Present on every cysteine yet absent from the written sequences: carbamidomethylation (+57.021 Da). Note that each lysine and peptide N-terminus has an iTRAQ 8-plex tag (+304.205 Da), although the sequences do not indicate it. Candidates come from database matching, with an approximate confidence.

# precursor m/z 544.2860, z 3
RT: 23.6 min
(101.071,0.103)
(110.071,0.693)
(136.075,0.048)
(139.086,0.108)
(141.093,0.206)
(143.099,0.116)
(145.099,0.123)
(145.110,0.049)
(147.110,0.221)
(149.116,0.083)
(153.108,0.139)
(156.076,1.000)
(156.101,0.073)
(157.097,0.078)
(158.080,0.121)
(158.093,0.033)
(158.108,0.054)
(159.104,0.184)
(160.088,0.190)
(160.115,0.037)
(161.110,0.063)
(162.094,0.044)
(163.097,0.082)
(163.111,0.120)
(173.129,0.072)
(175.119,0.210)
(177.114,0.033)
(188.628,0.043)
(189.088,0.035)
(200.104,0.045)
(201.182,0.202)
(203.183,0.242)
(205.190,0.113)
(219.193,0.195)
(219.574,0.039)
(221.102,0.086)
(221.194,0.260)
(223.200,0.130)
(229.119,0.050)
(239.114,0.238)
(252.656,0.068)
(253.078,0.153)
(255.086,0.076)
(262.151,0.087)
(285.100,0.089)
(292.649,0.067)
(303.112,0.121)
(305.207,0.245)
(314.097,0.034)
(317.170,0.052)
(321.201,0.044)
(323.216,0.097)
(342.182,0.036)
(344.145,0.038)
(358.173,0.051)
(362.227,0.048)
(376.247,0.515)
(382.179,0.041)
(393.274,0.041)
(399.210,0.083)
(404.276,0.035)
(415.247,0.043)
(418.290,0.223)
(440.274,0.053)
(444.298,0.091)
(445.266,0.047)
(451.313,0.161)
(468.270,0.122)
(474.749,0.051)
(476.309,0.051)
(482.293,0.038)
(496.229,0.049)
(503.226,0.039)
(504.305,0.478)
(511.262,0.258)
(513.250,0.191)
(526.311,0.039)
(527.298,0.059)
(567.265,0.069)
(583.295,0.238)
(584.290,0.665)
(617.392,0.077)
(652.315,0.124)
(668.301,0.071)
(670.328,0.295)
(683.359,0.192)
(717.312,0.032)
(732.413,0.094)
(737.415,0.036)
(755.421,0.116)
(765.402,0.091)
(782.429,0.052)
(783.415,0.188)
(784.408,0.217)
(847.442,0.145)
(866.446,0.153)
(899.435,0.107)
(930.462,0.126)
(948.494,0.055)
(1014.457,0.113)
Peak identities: {"175.12": "y1 +R", "262.15": "y2 +S", "399.21": "y3 +H", "513.25": "y4 +N", "584.29": "y5 +A", "292.65": "y5(2+)", "683.36": "y6 +V", "342.18": "y6(2+)", "784.41": "y7 +T", "899.44": "y8 +D", "1014.46": "y9 +D", "376.25": "b1 +A", "504.31": "b2 +Q", "617.39": "b3 +L", "732.41": "b4 +D", "847.44": "b5 +D", "948.49": "b6 +T", "158.09": "y1-17", "382.18": "y3-17", "496.23": "y4-17", "567.27": "y5-17", "476.31": "a2", "344.15": "int(LDD)", "101.07": "imm(Q)", "110.07": "imm(H)"}
Sequences that fit:
1) AQLDDTVANHSR (0.99)
Mods: only the fixed ones; Formula: C60[13C]7H111N22[15N]O24; Monoisotopic mass: 1629.8378 Da; Mass error: -1.0 ppm; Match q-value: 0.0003; Species: Penaeus vannamei; Neutral mass: 1629.836 Da; Order not shown by the fragments: none

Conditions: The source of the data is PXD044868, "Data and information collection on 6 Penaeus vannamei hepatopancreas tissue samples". The sample was prepared from Penaeus vannamei. The sample: material: hepatopancreas; treatment: white spot syndrome virus infection; time: 12 h post infection. The protease here was trypsin. The instrument used was Q Exactive HF.